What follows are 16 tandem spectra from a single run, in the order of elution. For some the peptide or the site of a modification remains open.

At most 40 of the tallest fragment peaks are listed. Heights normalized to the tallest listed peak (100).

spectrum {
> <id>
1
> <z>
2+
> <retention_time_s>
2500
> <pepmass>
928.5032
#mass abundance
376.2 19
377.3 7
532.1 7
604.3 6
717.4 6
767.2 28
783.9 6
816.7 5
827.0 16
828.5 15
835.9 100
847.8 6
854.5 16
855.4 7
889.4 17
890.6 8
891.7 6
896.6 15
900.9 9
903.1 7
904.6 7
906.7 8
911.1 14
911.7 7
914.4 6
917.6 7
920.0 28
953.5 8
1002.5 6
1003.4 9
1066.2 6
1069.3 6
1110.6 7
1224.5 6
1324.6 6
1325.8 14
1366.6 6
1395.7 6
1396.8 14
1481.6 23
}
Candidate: ADHHATNGVVHLIDK[+229.1629] (99%)
Matched intensity: 47%; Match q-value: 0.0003
Explained peaks:
- y1, 376.2
- y1 M+1, 377.3
- b5, 532.1
- y3, 604.3
- y4, 717.4
- y12²⁺, 767.2
- y13²⁺, 835.9
- y5, 854.5
- y5 M+1, 855.4
- b9, 903.1
- y6, 953.5
- b10, 1002.5
- a12, 1224.5
- y10, 1324.6
- y11, 1395.7

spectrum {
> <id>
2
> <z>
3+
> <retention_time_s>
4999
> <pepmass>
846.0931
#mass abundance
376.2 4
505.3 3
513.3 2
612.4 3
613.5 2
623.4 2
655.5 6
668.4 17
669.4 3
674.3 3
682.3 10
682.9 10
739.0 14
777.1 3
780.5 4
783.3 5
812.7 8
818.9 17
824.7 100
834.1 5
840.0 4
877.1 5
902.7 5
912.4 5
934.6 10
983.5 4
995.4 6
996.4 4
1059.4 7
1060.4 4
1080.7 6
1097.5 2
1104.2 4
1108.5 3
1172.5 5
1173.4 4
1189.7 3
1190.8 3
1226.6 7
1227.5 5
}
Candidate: [+229.1629]-VLAVNQENEHLM[+15.9949]EDYEK[+229.1629] picked at isotope +1 (60%); alternatively [+229.1629]-VLAVNQEN[+0.9840]EHLM[+15.9949]EDYEK[+229.1629] (20%); alternatively something else (20%)
The 1 Da shift has two readings: isotope or deamidation.
Explained peaks for the first candidate:
- y1, 376.2
- y2, 505.3
- b3, 513.3
- b4, 612.4
- y8²⁺, 655.5
- y3, 668.4
- y3 M+1, 669.4
- b10²⁺, 682.3
- b11²⁺, 739.0
- y4, 783.3
- b13²⁺, 877.1
- y5, 912.4
- b14²⁺, 934.6
- b7, 983.5
- y6, 1059.4
- y6 M+1, 1060.4
- b8, 1097.5
- y7, 1172.5
- y7 M+1, 1173.4
- b9, 1226.6
- b9 M+1, 1227.5

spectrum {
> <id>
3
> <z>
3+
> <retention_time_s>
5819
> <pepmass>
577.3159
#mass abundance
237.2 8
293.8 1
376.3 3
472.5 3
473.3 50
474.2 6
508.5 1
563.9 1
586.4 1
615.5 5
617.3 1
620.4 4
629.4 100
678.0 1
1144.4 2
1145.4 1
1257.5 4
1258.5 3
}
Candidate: FRLEAPDADELPK[+229.1629] (90%)
Matched intensity: 93%; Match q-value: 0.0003
Explained peaks:
- y2²⁺, 237.2
- y1, 376.3
- y2, 473.3
- y2 M+1, 474.2
- y3, 586.4
- b5, 617.3
- b11-H2O²⁺, 620.4
- b11²⁺, 629.4
- b10, 1144.4
- b10 M+1, 1145.4
- b11, 1257.5
- b11 M+1, 1258.5

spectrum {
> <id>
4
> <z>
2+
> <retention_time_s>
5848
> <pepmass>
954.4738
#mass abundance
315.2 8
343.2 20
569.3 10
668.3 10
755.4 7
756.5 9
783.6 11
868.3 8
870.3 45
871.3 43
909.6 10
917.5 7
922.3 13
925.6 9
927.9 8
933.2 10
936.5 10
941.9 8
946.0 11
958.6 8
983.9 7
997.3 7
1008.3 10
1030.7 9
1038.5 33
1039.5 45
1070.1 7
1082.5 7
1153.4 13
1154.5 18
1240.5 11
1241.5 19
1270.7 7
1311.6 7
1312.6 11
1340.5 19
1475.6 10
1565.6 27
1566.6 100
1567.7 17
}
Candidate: [+229.1629]-LPQ[+0.9840]VSPADSGEYVC[+57.0215]R (90%)
Matched intensity: 31%; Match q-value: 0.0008
Explained peaks:
- a1, 315.2
- b1, 343.2
- b3, 569.3
- b4, 668.3
- b5, 755.4
- y14²⁺, 783.6
- y7, 870.3
- b8, 1038.5
- y10, 1153.4
- y11, 1240.5
- b11, 1311.6
- y14, 1565.6

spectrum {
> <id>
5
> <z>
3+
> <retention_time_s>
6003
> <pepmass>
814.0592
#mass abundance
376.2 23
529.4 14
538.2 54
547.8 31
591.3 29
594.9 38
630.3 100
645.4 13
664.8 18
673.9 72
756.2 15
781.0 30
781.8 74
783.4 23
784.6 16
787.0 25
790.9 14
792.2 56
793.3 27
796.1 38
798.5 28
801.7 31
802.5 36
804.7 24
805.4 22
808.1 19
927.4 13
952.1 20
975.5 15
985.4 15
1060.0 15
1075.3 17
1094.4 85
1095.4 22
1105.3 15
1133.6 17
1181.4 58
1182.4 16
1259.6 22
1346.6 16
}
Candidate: [+229.1629]-SAGSEGTGQALASPGSC[+57.0215]LEEFR (60%); alternatively something else (40%)
Explained peaks:
- b10²⁺, 538.2
- y9²⁺, 547.8
- y10²⁺, 591.3
- b11²⁺, 594.9
- b12²⁺, 630.3
- b13-H2O²⁺, 664.8
- b13²⁺, 673.9
- precursor-H2O³⁺, 808.1
- b20²⁺, 1060.0
- b10, 1075.3
- y9, 1094.4
- y9 M+1, 1095.4
- b21²⁺, 1133.6
- y10, 1181.4
- y10 M+1, 1182.4
- b12, 1259.6
- b13, 1346.6

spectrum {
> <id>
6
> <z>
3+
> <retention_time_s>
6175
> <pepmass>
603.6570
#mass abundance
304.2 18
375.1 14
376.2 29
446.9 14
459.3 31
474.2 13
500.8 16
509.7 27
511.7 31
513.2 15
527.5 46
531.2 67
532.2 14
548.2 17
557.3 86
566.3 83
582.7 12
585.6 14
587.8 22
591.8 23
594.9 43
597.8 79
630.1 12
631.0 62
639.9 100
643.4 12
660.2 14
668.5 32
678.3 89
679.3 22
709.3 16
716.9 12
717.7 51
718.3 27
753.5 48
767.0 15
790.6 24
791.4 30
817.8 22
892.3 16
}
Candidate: K[+229.1629]EDDSLTIFGVAER (90%); alternatively [+229.1629]-KEDDSLTIFGVAER (5%)
Positional isomers that this scan does not fully resolve.
Matched intensity: 67%; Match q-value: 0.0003
Explained peaks for the first candidate:
- y2, 304.2
- y3, 375.1
- y8²⁺, 446.9
- a2 or b6²⁺, 459.3
- y4, 474.2
- b7-H2O²⁺, 500.8
- b7²⁺, 509.7
- y5-H2O, 513.2
- y5, 531.2
- y5 M+1, 532.2
- b8-H2O²⁺, 557.3
- b8²⁺, 566.3
- precursor-H2O³⁺, 597.8
- b9²⁺, 639.9
- y6-H2O, 660.2
- b10²⁺, 668.5
- y6, 678.3
- y6 M+1, 679.3
- b11²⁺, 718.3
- b12²⁺, 753.5
- y7, 791.4
- b13²⁺, 817.8
- y8, 892.3

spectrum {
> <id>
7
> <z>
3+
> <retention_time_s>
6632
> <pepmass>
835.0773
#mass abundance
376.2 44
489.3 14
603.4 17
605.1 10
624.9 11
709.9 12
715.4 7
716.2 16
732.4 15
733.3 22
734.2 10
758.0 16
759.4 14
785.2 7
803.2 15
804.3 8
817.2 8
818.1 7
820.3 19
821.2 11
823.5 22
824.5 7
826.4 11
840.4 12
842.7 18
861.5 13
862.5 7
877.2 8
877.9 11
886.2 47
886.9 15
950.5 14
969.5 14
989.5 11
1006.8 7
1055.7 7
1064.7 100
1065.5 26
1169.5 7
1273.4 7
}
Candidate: NC[+57.0215]GC[+57.0215]LGASPNLEQLQEENLK[+229.1629] (99%)
Matched intensity: 67%; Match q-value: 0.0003
Explained peaks:
- y1, 376.2
- y2, 489.3
- y3, 603.4
- b5, 605.1
- b7-NH3, 716.2
- y4, 732.4
- b7, 733.3
- b7 M+1, 734.2
- b14²⁺, 758.0
- b8-NH3, 803.2
- b8-NH3 M+1, 804.3
- b8, 820.3
- b8 M+1, 821.2
- y12²⁺, 842.7
- y5, 861.5
- y5 M+1, 862.5
- y13²⁺, 886.2
- y6, 989.5
- y16²⁺, 1006.8
- b19-H2O²⁺, 1055.7
- b19²⁺, 1064.7
- b12, 1273.4

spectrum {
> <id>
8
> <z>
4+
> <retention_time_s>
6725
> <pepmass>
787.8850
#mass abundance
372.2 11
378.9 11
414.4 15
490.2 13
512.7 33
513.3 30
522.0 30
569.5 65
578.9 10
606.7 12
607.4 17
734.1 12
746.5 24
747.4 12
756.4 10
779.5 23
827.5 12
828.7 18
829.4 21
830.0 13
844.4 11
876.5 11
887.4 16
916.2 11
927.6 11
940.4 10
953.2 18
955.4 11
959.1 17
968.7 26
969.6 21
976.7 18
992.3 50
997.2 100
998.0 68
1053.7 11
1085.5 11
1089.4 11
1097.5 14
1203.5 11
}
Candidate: [+229.1629]-VVAQEAQSLGGQC[+57.0215]VPVVC[+57.0215]DSSQESEVR picked at isotope +1 (40%); alternatively [+229.1629]-VVAQEAQSLGGQ[+0.9840]C[+57.0215]VPVVC[+57.0215]DSSQESEVR (25%); alternatively [+229.1629]-VVAQEAQ[+0.9840]SLGGQC[+57.0215]VPVVC[+57.0215]DSSQESEVR (5%); alternatively something else (30%)
Explained peaks for the first candidate:
- y4, 490.2
- b8²⁺, 522.0
- y13²⁺, 746.5
- b5, 756.4
- b13²⁺, 779.5
- b6, 827.5
- b14²⁺, 829.4
- y16²⁺, 940.4
- b7, 955.4
- y17²⁺, 968.7
- b17²⁺, 976.7
- y18²⁺, 997.2
- y19²⁺, 1053.7
- y20²⁺, 1097.5

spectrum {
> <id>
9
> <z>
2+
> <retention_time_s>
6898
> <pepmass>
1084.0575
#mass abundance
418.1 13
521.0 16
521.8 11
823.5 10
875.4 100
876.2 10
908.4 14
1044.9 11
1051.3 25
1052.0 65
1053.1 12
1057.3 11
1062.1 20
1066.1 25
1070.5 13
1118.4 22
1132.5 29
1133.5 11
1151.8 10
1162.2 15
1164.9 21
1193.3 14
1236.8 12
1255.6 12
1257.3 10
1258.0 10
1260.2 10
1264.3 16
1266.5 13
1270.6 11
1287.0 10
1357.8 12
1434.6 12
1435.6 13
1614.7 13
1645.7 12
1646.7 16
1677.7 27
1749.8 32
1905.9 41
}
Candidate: [+229.1629]-LSSSQGTIETSLQ[+0.9840]DIDSR (30%); alternatively [+229.1629]-LSSSQ[+0.9840]GTIETSLQDIDSR (5%); alternatively something else (65%)
Positional isomers that this scan does not fully resolve.
Explained peaks for the first candidate:
- b9, 1132.5
- b9 M+1, 1133.5
- y13, 1435.6
- b14, 1677.7
- b16, 1905.9

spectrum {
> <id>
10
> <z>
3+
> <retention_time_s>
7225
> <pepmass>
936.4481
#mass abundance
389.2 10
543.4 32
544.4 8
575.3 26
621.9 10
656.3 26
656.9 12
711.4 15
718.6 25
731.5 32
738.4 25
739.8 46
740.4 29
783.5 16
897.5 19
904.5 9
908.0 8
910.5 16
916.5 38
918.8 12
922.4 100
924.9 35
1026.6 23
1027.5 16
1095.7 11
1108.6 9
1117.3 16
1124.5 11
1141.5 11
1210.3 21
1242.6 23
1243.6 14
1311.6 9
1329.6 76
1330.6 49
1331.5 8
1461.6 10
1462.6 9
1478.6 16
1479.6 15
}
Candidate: [+229.1629]-ELAPAWEDTSPEQDN[+0.9840]RYWRGR picked at isotope +1 (60%); alternatively [+229.1629]-ELAPAWEDTSPEQ[+0.9840]DNRYWRGR picked at isotope +1 (15%); alternatively something else (25%)
Explained peaks for the first candidate:
- b3, 543.4
- b3 M+1, 544.4
- b9²⁺, 621.9
- b10-H2O²⁺, 656.3
- b5, 711.4
- y11²⁺, 739.8
- b6, 897.5
- b7, 1026.6
- b7 M+1, 1027.5
- b17²⁺, 1117.3
- b8, 1141.5
- b18²⁺, 1210.3
- b9, 1242.6
- b9 M+1, 1243.6
- b10, 1329.6
- b10 M+1, 1330.6

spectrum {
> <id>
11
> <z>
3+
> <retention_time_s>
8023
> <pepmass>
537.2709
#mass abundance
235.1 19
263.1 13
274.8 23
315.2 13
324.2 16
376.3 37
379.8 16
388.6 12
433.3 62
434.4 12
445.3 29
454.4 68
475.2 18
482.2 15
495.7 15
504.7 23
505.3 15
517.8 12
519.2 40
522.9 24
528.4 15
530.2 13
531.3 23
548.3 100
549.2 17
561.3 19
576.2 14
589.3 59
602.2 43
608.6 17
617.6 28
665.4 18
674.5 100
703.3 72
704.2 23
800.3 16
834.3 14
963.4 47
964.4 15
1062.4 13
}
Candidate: DFPELTMEVDGK[+229.1629] (99%)
Matched intensity: 79%; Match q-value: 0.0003
Explained peaks:
- a2, 235.1
- b2, 263.1
- y3²⁺, 274.8
- y4²⁺, 324.2
- y1, 376.3
- y2, 433.3
- y2 M+1, 434.4
- y6-H2O²⁺, 445.3
- y6²⁺, 454.4
- b8²⁺, 482.2
- y7-H2O²⁺, 495.7
- y7²⁺, 504.7
- b9-H2O²⁺, 522.9
- y3-H2O, 530.2
- y3, 548.3
- y3 M+1, 549.2
- y8²⁺, 561.3
- b10²⁺, 589.3
- b5, 602.2
- y10-H2O²⁺, 665.4
- y10²⁺, 674.5
- b6, 703.3
- b6 M+1, 704.2
- b7, 834.3
- b8, 963.4
- b8 M+1, 964.4
- b9, 1062.4

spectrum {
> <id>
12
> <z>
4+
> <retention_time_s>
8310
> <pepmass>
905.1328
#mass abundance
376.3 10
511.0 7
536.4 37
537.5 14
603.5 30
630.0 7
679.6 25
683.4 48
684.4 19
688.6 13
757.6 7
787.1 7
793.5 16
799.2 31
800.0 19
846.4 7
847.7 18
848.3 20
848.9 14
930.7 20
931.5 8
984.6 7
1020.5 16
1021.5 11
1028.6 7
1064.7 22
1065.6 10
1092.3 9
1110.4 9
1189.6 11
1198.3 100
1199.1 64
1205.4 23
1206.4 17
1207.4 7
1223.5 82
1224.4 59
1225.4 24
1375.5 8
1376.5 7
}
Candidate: C[+57.0215]EDIDEC[+57.0215]STIPGIC[+57.0215]EGGEC[+57.0215]TNTVSSYFC[+57.0215]K[+229.1629] (90%)
Matched intensity: 57%; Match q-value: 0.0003
Explained peaks:
- y1, 376.3
- y6²⁺, 511.0
- y2, 536.4
- y2 M+1, 537.5
- y3, 683.4
- y3 M+1, 684.4
- y4, 846.4
- y15²⁺, 984.6
- y6, 1020.5
- y6 M+1, 1021.5
- y16²⁺, 1064.7
- b9-H2O or b19²⁺, 1092.3
- b9, 1110.4
- y19²⁺, 1198.3
- b10-H2O, 1205.4
- b10-H2O M+1, 1206.4
- b10, 1223.5
- b10 M+1, 1224.4

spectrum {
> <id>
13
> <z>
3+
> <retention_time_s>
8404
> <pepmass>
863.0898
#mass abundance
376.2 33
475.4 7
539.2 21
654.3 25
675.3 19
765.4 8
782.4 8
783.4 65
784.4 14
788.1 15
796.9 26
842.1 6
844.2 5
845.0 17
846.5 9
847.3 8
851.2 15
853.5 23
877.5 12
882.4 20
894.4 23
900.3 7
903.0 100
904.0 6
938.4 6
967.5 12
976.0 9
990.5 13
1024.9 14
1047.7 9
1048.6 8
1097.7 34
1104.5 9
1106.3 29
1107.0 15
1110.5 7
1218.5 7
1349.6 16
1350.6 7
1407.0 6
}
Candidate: [+229.1629]-TSQN[+0.9840]SELNNMQDLVEDYK[+229.1629] (65%); alternatively [+229.1629]-TSQ[+0.9840]NSELNNMQDLVEDYK[+229.1629] (30%)
Positional isomers that this scan does not fully resolve.
Explained peaks for the first candidate:
- y1, 376.2
- y2, 539.2
- y3, 654.3
- b10²⁺, 675.3
- y4-H2O, 765.4
- y4, 783.4
- y4 M+1, 784.4
- b12-H2O²⁺, 788.1
- b12²⁺, 796.9
- b13²⁺, 853.5
- b6, 877.5
- y5, 882.4
- b14-H2O²⁺ or b14-NH3²⁺, 894.4
- b14²⁺, 903.0
- b15²⁺, 967.5
- b7, 990.5
- b16²⁺, 1024.9
- b17-H2O²⁺, 1097.7
- b8, 1104.5
- b17²⁺, 1106.3
- y7, 1110.5
- b9, 1218.5
- b10, 1349.6
- b10 M+1, 1350.6

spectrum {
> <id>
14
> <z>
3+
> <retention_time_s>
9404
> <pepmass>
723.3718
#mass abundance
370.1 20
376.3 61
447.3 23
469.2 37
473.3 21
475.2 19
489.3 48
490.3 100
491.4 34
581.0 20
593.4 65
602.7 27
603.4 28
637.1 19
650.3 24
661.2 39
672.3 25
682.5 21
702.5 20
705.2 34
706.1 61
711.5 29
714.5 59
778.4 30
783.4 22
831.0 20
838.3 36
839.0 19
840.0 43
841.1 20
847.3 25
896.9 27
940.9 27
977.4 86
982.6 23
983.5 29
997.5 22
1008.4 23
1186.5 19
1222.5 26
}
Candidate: MTDIM[+15.9949]TEGITIVEDINK[+229.1629] (50%); alternatively M[+15.9949]TDIMTEGITIVEDINK[+229.1629] (50%)
Positional isomers that this scan does not fully resolve.
Explained peaks for the first candidate:
- y1, 376.3
- y2-NH3, 473.3
- y2, 490.3
- y2 M+1, 491.4
- y8²⁺, 581.0
- b11-H2O²⁺, 602.7
- y3, 603.4
- b12²⁺, 661.2
- b14²⁺, 783.4
- b15-H2O²⁺, 831.0
- b7, 838.3
- b15²⁺, 840.0
- y5, 847.3
- b16²⁺, 896.9
- b9, 1008.4
- b11, 1222.5

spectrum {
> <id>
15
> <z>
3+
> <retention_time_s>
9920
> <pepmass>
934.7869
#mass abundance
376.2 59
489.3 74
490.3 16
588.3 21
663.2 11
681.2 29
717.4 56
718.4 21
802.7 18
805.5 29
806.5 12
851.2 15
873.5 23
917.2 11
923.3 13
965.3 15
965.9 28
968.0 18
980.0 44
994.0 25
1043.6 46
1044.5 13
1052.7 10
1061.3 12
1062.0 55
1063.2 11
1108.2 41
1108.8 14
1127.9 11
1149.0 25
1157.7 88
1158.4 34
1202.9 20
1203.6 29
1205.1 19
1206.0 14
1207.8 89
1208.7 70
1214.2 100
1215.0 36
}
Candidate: SFDSMISTNC[+57.0215]TEELENAGVEVLK[+229.1629] (90%)
Matched intensity: 58%; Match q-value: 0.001
Explained peaks:
- y1, 376.2
- y2, 489.3
- y2 M+1, 490.3
- y3, 588.3
- b6-H2O, 663.2
- b6, 681.2
- y4, 717.4
- y4 M+1, 718.4
- b8-H2O, 851.2
- y6, 873.5
- b17²⁺ or b9-H2O, 965.3
- y15²⁺, 968.0
- b18²⁺, 994.0
- b19²⁺, 1043.6
- y17-H2O²⁺, 1052.7
- y17²⁺, 1062.0
- b20²⁺, 1108.2
- b21²⁺, 1157.7
- b22-H2O²⁺, 1205.1
- b22²⁺, 1214.2

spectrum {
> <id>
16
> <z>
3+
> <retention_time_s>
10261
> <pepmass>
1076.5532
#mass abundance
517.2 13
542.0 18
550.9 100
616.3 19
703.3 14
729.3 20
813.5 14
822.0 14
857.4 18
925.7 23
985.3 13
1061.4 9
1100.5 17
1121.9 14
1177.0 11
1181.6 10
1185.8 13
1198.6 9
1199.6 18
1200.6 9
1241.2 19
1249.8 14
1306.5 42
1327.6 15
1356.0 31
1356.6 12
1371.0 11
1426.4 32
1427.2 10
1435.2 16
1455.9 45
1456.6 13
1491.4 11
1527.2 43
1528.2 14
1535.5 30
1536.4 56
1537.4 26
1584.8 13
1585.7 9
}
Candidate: [+229.1629]-EQELQQTLQQ[+0.9840]EQSVLDQLRGEAEAAR (65%); alternatively [+229.1629]-EQELQQTLQQEQSVLDQLRGEAEAAR picked at isotope +1 (20%); alternatively [+229.1629]-EQELQQTLQ[+0.9840]QEQSVLDQLRGEAEAAR (10%)
Explained peaks for the first candidate:
- y5, 517.2
- y10²⁺, 550.9
- b3, 616.3
- y7, 703.3
- b4, 729.3
- y15²⁺, 822.0
- b5, 857.4
- b6, 985.3
- y10, 1100.5
- y20²⁺, 1121.9
- b8-H2O, 1181.6
- y21²⁺, 1185.8
- y11-NH3, 1198.6
- b8, 1199.6
- b8 M+1, 1200.6
- y22-H2O²⁺, 1241.2
- y23²⁺, 1306.5
- b9, 1327.6
- b21²⁺, 1356.0
- y24²⁺, 1371.0
- y25-H2O²⁺, 1426.4
- y25²⁺, 1435.2
- b23²⁺, 1455.9
- b10, 1456.6
- b25²⁺, 1527.2

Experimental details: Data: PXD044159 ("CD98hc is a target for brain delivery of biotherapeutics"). Sample species: Homo sapiens. Digestion: trypsin. Mass spectrometer Orbitrap Fusion, fragmentation CID. Low-resolution MS/MS; allow 0.5 m/z on fragment masses.